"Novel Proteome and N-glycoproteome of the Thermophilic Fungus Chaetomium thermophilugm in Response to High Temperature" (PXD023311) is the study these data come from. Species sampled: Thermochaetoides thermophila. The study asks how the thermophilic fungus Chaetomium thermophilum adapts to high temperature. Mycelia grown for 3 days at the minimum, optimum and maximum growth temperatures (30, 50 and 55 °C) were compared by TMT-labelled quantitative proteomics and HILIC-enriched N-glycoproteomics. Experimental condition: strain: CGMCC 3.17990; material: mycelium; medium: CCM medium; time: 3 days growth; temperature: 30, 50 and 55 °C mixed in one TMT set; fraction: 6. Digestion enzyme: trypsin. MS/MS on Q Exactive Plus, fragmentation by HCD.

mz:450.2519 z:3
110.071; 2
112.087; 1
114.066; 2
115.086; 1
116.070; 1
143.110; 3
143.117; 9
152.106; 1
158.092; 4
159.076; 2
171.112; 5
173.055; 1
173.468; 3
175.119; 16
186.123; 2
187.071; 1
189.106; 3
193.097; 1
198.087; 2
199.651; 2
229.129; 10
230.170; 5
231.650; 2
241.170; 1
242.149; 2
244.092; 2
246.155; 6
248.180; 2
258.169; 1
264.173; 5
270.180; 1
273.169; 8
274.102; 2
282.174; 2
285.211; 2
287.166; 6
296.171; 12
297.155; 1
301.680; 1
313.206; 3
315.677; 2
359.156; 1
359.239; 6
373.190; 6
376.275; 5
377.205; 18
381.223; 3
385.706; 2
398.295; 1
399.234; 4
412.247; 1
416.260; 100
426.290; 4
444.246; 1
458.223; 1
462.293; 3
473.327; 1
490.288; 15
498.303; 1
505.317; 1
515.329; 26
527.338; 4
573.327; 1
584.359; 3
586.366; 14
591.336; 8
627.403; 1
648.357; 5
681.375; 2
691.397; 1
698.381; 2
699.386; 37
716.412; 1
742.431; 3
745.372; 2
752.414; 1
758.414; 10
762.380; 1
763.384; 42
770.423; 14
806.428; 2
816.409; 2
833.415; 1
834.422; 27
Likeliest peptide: [TMT6plex]-M[Oxidation]LTGDAVGIAR [very high, 99%]
Elemental formula: C54[13C]4H102N15[15N]O18S | Monoisotopic mass: 1347.7383 Da | Mass error: -3.3 ppm | Matched intensity: 80% | Backbone bonds with an ion: 10 of 10 | Residues whose order the peaks leave open: none
Labelled peaks:
imm. R-NH3 112.087
int(AV-CO) 143.117
y1-NH3 158.092
int(TG) 159.076
int(AV) 171.112
int(GD) 173.055
y1 175.119
int(DA) 187.071
y2-NH3 229.129
tag ion 230.170
int(GIA) 242.149
int(GDA) 244.092
y2 246.155
y5^2 258.169
int(VGI) 270.180
int(TGD) 274.102
y3 359.239
b1 377.205
y4-NH3 399.234
y4 416.260
b2-CH4SO 426.290
prec-H2O^3 444.246
a2 462.293
b2 490.288
y5-NH3 498.303
y5 515.329
b3-CH4SO 527.338
b3-H2O 573.327
b4-CH4SO 584.359
y6 586.366
b3 591.336
b4 648.357
b5-CH4SO 699.386
b5-H2O 745.372
y8 758.414
b5 763.384
b6-CH4SO 770.423
a6 806.428
b6-H2O 816.409
b6 834.422